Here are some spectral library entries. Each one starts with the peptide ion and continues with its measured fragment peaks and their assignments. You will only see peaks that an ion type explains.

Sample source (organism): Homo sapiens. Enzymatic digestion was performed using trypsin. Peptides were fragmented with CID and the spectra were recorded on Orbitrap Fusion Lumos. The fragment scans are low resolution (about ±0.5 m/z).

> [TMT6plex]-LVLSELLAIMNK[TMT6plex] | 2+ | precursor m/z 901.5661
mass:376.41 intensity:47 ion:y1; mass:442.48 intensity:41 ion:b2; mass:621.28 intensity:56 ion:y3; mass:734.60 intensity:89 ion:y4; mass:884.43 intensity:100 ion:b6; mass:885.50 intensity:41 ion:b6 isotope;
mass:997.69 intensity:77 ion:b7; mass:1031.74 intensity:49 ion:y7; mass:1068.97 intensity:79 ion:b8; mass:1360.70 intensity:46 ion:y10; mass:1459.66 intensity:76 ion:y11
Chance of being right: 99%

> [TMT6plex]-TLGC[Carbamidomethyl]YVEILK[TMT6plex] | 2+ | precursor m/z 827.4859
mass:331.18 intensity:30 ion:b1; mass:376.29 intensity:100 ion:y1; mass:377.27 intensity:34 ion:y1 isotope; mass:444.35 intensity:70 ion:b2; mass:489.41 intensity:100 ion:y2; mass:602.50 intensity:87 ion:y3;
mass:661.38 intensity:54 ion:b4; mass:731.55 intensity:79 ion:y4; mass:923.58 intensity:56 ion:b6; mass:993.60 intensity:28 ion:y6; mass:1052.46 intensity:66 ion:b7; mass:1165.66 intensity:41 ion:b8;
mass:1210.66 intensity:26 ion:y8; mass:1278.68 intensity:29 ion:b9
Chance of being right: 99%

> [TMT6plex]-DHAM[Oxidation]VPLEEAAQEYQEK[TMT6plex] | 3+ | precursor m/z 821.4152
mass:376.27 intensity:31 ion:y1; mass:400.28 intensity:7 ion:b5 2+; mass:487.40 intensity:5 ion:y2-H2O; mass:505.37 intensity:45 ion:y2; mass:527.30 intensity:5 ion:y6 2+; mass:569.93 intensity:17 ion:b8 2+;
mass:615.40 intensity:7 ion:y3-H2O; mass:616.43 intensity:9 ion:y3-NH3; mass:633.47 intensity:58 ion:y3; mass:669.92 intensity:87 ion:b10 2+; mass:700.39 intensity:8 ion:b4; mass:705.40 intensity:69 ion:b11 2+;
mass:769.48 intensity:96 ion:b12 2+; mass:771.44 intensity:5 ion:a5; mass:778.50 intensity:8 ion:y4-H2O; mass:796.52 intensity:91 ion:y4; mass:797.57 intensity:6 ion:y4 isotope; mass:799.57 intensity:66 ion:b5;
mass:832.56 intensity:7 ion:y12 2+; mass:833.99 intensity:69 ion:b13 2+; mass:868.43 intensity:8 ion:a6; mass:906.53 intensity:5 ion:b14-H2O 2+; mass:907.51 intensity:6 ion:y5-H2O; mass:908.45 intensity:8 ion:y5-NH3;
mass:915.48 intensity:63 ion:b14 2+; mass:925.60 intensity:59 ion:y5; mass:979.60 intensity:76 ion:b15 2+; mass:1009.59 intensity:6 ion:b7; mass:1036.58 intensity:14 ion:y6-NH3; mass:1044.08 intensity:100 ion:b16 2+;
mass:1053.61 intensity:39 ion:y6; mass:1107.63 intensity:5 ion:y7-NH3; mass:1124.59 intensity:21 ion:y7; mass:1138.60 intensity:10 ion:b8; mass:1195.64 intensity:11 ion:y8; mass:1267.70 intensity:9 ion:b9;
mass:1324.68 intensity:5 ion:y9; mass:1338.69 intensity:10 ion:b10; mass:1409.73 intensity:14 ion:b11
Chance of being right: 99%

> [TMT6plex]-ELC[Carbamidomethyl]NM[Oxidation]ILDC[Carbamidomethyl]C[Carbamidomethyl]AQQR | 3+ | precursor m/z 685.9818
mass:303.23 intensity:15 ion:y2; mass:431.26 intensity:26 ion:y3; mass:447.26 intensity:100 ion:b5 2+; mass:469.24 intensity:10 ion:y7 2+; mass:502.34 intensity:17 ion:y4; mass:503.81 intensity:71 ion:b6 2+;
mass:525.79 intensity:19 ion:y8 2+; mass:560.36 intensity:46 ion:b7 2+; mass:582.33 intensity:7 ion:y9 2+; mass:617.88 intensity:23 ion:b8 2+; mass:632.40 intensity:8 ion:b3; mass:662.35 intensity:24 ion:y5;
mass:697.95 intensity:7 ion:b9 2+; mass:746.39 intensity:10 ion:b4; mass:813.49 intensity:9 ion:b11 2+; mass:822.41 intensity:26 ion:y6; mass:877.45 intensity:10 ion:b12 2+; mass:893.44 intensity:41 ion:b5;
mass:920.35 intensity:8 ion:y7-NH3; mass:937.39 intensity:64 ion:y7; mass:938.39 intensity:10 ion:y7 isotope; mass:941.52 intensity:28 ion:b13 2+; mass:1006.54 intensity:36 ion:b6; mass:1033.48 intensity:7 ion:y8-NH3;
mass:1050.52 intensity:42 ion:y8; mass:1119.68 intensity:23 ion:b7; mass:1234.60 intensity:11 ion:b8
Chance of being right: 99%